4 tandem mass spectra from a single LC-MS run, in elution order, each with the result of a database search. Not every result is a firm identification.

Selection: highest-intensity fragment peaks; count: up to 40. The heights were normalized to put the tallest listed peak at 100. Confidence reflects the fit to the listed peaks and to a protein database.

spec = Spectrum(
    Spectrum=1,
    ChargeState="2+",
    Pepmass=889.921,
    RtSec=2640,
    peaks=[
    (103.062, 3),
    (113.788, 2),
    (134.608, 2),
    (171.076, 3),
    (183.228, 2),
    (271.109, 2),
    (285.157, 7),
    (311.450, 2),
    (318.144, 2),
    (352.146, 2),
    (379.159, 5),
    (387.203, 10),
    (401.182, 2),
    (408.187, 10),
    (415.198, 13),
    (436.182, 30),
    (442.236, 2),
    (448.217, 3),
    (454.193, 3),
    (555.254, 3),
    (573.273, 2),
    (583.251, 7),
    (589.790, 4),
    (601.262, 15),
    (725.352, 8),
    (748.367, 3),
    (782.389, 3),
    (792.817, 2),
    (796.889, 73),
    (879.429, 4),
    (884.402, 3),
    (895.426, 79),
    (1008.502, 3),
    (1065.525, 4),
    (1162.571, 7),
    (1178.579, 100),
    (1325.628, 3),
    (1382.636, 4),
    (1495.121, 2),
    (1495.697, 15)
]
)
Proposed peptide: EGPP[Oxidation]GFP[Oxidation]GLP[Oxidation]GP[Oxidation]P[Oxidation]GPP[Oxidation]GR
Reliability: medium, 65%
Fragment assignments: 442.236 y4, 725.352 y7, 782.389 y8, 895.426 y9, 448.217 y9^2+, 1008.502 y10, 1065.525 y11, 1178.579 y12, 589.790 y12^2+, 1325.628 y13, 1495.697 y15, 748.367 y15^2+, 796.889 y16^2+, 454.193 b5, 601.262 b6, 884.402 b9, 379.159 b4-H2O, 436.182 b5-H2O, 583.251 b6-H2O, 171.076 int(P[Oxidation]G), 318.144 int(P[Oxidation]GF), 415.198 int(PP[Oxidation]GF)

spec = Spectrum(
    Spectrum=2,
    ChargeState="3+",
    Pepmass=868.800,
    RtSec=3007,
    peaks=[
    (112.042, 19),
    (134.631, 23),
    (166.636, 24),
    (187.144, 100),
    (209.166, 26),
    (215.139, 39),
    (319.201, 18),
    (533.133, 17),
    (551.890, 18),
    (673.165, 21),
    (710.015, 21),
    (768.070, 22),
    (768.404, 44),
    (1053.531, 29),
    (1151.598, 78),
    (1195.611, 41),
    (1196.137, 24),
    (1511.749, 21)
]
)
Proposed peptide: TLSPVLESPRDLQFSEIRETSAK as its M+1 isotope
Reliability: low, 60%
Fragment assignments: 1053.531 y18^2+, 1151.598 y20^2+, 768.070 y20^3+, 215.139 b2, 1195.611 b11, 187.144 a2, 768.404 y20^3+ isotope

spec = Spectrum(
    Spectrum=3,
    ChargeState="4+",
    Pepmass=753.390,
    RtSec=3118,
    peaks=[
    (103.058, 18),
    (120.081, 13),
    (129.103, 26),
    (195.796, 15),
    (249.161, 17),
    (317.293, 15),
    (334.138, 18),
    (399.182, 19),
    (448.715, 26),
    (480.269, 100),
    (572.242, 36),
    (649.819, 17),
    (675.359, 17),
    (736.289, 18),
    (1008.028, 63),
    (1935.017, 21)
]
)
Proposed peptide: DRDGQPQVVPVEGSLREVSVPGLDPAHR as its M+1 isotope
Reliability: low, 60%
Fragment assignments: 480.269 y4, 1008.028 y19^2+, 572.242 b5, 399.182 b7^2+, 448.715 b8^2+

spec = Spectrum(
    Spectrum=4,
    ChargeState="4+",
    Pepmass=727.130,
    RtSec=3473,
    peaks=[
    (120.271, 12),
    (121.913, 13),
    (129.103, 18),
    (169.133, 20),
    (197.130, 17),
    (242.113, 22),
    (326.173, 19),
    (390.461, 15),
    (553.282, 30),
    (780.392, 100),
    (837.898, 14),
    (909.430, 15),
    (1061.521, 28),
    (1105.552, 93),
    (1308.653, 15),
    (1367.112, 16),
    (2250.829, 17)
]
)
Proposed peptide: VQLRFDTGSGPAVLTSAVPVEPGQWHR as its M+1 isotope
Reliability: low, 55%
Next best: VQ[Deamidated]LRFDTGSGPAVLTSAVPVEPGQWHR [very low, 5%]
Fragment assignments (first sequence): 780.392 y6, 909.430 y7, 1105.552 y9, 553.282 y9^2+, 1061.521 b10, 169.133 int(VP-CO), 197.130 int(VP), 242.113 int(SGP), 326.173 int(PVE)

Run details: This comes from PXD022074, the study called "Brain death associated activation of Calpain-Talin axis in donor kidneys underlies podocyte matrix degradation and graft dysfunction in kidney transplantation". Biological source: Homo sapiens. Experimental condition: run type: fraction series; material: kidney cortex biopsy, pooled; fraction: gel slice 03. The digesting enzyme was trypsin. Instrument for these spectra: Q Exactive HF.